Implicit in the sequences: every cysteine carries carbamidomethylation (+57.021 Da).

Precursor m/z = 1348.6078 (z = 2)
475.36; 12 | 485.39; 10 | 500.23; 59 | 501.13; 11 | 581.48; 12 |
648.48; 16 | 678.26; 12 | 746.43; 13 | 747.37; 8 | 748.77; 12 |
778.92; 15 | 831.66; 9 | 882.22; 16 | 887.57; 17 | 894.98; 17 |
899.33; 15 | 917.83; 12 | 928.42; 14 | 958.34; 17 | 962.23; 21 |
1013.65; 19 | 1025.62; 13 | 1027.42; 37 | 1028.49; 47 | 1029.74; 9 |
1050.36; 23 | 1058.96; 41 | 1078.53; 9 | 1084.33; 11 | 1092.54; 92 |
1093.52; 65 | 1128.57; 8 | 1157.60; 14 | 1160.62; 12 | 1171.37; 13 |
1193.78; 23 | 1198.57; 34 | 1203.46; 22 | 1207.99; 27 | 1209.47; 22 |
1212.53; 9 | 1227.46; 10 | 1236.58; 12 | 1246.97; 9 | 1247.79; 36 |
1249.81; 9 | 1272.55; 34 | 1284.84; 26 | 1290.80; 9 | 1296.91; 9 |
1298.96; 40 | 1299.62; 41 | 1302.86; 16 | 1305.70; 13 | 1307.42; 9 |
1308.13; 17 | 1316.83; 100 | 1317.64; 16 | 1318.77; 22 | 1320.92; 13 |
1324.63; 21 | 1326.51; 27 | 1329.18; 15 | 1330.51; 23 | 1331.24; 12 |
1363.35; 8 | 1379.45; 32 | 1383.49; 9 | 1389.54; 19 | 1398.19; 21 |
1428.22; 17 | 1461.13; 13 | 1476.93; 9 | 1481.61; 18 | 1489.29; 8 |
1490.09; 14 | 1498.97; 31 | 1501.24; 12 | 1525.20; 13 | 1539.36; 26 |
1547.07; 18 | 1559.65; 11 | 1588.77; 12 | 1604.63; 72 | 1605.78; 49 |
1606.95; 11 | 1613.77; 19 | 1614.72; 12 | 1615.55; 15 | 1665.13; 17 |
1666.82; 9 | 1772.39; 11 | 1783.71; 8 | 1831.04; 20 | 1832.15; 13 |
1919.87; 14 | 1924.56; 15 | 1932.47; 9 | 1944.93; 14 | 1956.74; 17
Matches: {"GPASGPLPPPPDDQYDPSWSM(+15.99)NQAR": "90%"}
Mods: oxidation on M21; Elemental formula: C117H170N32O40S; Mass error: +1.4 ppm; Explained intensity: 23%; Bond coverage: 5 of 24; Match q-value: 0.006; Protein match: Monocopper oxidase-like protein SKU5 (KP509_02G106600, A0A8T2VHH8); Residues: 313-337; Taxon: Ceratopteris richardii; Measured neutral mass: 2695.201 Da; Residues the ladder does not order: G1-L7, P8-D12, Y15-D16, P17-R25
Peak annotations: 746.43 [a9] | 1058.96 [y18++] | 1092.54 [y9] | 1093.52 [y9 M+1] | 1198.57 [b13] | 1326.51 [b14] | 1481.61 [y12-NH3] | 1498.97 [y12] | 1604.63 [b16] | 1605.78 [b16 M+1] | 1613.77 [y13] | 1614.72 [y13 M+1]

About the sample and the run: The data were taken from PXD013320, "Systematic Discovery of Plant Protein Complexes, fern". In terms of species, the sample is from Ceratopteris richardii. The sample: run type: fraction series; material: frond extract; extract: native extract, size exclusion chromatography. The digest was prepared with trypsin. Run on Orbitrap Fusion. The fragment scans are low resolution (about ±0.5 m/z).